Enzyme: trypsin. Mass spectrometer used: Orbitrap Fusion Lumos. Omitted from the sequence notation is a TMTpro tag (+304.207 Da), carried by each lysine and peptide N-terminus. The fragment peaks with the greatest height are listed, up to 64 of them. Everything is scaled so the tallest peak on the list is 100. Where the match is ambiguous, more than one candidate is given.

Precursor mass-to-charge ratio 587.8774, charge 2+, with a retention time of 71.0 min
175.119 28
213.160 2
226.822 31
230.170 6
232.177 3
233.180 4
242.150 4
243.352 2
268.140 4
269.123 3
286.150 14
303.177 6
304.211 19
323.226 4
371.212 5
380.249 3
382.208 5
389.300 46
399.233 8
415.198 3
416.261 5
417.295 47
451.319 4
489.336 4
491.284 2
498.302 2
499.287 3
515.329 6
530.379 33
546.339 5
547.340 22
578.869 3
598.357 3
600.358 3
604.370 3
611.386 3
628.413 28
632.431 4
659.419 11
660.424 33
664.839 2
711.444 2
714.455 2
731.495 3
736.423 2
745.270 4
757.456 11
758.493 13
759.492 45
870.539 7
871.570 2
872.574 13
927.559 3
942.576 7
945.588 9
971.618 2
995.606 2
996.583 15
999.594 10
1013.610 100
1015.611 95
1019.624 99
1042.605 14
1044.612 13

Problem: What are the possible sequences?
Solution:
- LELVIQR | very strong

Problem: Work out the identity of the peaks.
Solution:
175.119  y1
286.150  y2-NH3
303.177  y2
399.233  y3-NH3
416.261  y3
498.302  y4-NH3
515.329  y4
547.340  b2
578.869  precursor-H2O 2+
611.386  y5-NH3
628.413  y5
632.431  a3
660.424  b3
731.495  a4
757.456  y6
759.492  b4
872.574  b5

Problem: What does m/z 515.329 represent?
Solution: The peak at m/z 515.329 belongs to y4, i.e. the last 4 residues (VIQR), charge 1+.